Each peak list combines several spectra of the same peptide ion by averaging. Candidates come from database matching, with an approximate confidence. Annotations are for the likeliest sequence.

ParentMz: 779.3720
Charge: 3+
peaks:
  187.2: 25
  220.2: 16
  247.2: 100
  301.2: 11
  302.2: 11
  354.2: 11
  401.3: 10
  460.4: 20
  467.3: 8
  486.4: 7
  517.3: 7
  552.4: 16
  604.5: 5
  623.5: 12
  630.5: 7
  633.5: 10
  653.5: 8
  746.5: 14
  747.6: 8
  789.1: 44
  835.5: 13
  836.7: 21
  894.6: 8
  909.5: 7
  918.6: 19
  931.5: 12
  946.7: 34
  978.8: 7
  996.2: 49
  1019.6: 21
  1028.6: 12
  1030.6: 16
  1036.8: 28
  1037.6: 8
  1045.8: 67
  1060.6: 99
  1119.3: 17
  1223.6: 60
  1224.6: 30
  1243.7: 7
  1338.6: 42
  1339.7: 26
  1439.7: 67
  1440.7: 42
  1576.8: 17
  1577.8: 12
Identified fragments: 460.4 y3 | 1060.6 y8 | 1223.6 y9 | 1338.6 y10 | 1439.7 y11 | 1576.8 y12 | 789.1 y12^2+ | 946.7 y15^2+ | 996.2 y16^2+ | 1045.8 y17^2+ | 1119.3 y18^2+ | 746.5 y18^3+ | 247.2 b2 | 836.7 y13-18^2+ | 1036.8 y17-18^2+ | 1224.6 y9 iso1 | 1339.7 y10 iso1 | 1440.7 y11 iso1 | 1577.8 y12 iso1
Interpretation: VFVVSDLHTDYPENMEWVR 99%
Modified residues: none; Elemental formula: C106H154N26O32S; Calculated mass: 2335.0943 Da; Intensity explained: 72%; Backbone bonds with an ion: 10 of 18; Residues whose order the peaks leave open: S5-L7, P12-E16, W17-R19

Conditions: Biological source: Zea mays. Ions fragmented via HCD. The fragment scans are low resolution (about ±0.5 m/z).